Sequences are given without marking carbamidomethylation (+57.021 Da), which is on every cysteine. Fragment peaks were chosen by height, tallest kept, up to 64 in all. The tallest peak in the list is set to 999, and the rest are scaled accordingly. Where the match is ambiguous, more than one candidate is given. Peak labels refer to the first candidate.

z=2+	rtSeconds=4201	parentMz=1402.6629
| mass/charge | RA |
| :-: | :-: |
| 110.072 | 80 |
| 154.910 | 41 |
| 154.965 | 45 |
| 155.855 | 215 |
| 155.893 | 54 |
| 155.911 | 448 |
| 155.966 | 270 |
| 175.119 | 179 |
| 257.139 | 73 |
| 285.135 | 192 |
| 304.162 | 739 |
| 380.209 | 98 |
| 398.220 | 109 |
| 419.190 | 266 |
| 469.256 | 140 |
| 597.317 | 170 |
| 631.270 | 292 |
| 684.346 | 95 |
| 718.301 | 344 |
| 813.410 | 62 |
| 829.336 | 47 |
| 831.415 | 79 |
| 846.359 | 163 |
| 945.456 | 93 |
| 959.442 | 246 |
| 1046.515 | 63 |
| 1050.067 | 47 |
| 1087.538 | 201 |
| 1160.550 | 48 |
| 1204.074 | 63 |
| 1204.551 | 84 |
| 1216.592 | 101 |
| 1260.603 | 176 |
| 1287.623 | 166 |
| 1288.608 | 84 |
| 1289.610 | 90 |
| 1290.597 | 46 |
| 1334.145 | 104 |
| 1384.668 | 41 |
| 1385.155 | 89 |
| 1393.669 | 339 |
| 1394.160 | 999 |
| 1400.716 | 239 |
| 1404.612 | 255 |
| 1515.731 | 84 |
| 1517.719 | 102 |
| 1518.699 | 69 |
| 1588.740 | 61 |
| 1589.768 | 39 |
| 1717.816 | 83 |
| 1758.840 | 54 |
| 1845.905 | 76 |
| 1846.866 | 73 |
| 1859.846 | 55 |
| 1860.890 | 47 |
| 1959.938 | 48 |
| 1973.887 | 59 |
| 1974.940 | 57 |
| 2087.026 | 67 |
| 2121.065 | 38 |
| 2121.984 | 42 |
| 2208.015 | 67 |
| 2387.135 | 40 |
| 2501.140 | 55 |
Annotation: p-NH3++ 1394.160, y2 304.162, y6 718.301, p-H2O++ 1393.669, y5 631.270, y3 419.190, b12 1404.612, y8 959.442, y12 1400.716, y9 1087.538, b2 285.135, y1 175.119, y22++ 1260.603, b5 597.317, y11 1287.623, y7 846.359, b4 469.256, b3 398.220, y23++ 1334.145, b13 1517.719, y10 1216.592, b3-H2O 380.209, b6 684.346, b8 945.456, b11 1289.610, y13 1515.731, Imm-H 110.072, b7 831.415, b16 1845.905, a2 257.139, y19 2208.015, b18 2087.026, b9 1046.515, y21++ 1204.074, b7-H2O 813.410, b14 1588.740, y17 1973.887, b22 2501.140, y16 1859.846, y15 1758.840, b10 1160.550, y7-NH3 829.336
Interpretation: HFLAQSFNTNEDIAEKLQSPDDER
Posterior probability: 99%
Competing matches: none close
Mass error: +2.3 ppm
Matched intensity: 78%
Backbone bonds with an ion: 22 of 23
Neutral mass: 2803.311 Da

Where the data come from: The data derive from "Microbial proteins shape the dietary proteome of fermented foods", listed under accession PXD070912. Bead-beating lysis in 5% SDS, S-Trap digestion with trypsin, 1 µg peptides on 75 cm PepMap C18 nanoLC, 140 min gradient, Orbitrap Exploris 480 DDA top-15. The digestion used trypsin. How were the spectra acquired? On Orbitrap Exploris 480, using HCD.